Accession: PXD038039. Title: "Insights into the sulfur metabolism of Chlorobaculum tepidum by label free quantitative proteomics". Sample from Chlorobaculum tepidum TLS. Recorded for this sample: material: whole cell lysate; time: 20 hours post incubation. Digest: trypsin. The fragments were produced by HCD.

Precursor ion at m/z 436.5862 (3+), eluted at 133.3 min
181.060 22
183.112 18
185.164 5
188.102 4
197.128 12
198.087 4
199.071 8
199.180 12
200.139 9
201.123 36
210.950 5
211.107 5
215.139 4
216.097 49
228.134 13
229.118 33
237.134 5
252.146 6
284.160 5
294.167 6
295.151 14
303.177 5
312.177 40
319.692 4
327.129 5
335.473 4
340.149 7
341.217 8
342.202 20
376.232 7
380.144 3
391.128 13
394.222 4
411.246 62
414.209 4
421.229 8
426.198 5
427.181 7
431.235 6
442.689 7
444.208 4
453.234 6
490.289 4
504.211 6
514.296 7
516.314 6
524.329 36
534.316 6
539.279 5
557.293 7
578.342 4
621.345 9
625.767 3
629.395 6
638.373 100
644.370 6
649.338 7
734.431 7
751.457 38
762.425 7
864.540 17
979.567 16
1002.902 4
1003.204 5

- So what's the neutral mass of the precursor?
  1306.737 Da, calculated as (m/z − 1.00728) × 3.

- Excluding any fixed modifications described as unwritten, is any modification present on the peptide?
  The answer is no.

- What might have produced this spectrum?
  - SQLDLLNIVHR	0.99

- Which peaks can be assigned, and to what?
  312.18	y2
411.25	y3
524.33	y4
638.37	y5
319.69	y5^2
751.46	y6
376.23	y6^2
864.54	y7
979.57	y8
490.29	y8^2
216.10	b2
444.21	b4
557.29	b5
294.17	y2-H2O
295.15	y2-NH3
394.22	y3-NH3
621.35	y5-NH3
734.43	y6-NH3
198.09	b2-H2O
199.07	b2-NH3
426.20	b4-H2O
427.18	b4-NH3
539.28	b5-H2O
188.10	a2
200.14	internal LN-CO
201.12	internal LD-CO
228.13	internal LN
229.12	internal LD
237.13	internal VH
341.22	internal LLN
342.20	internal LDL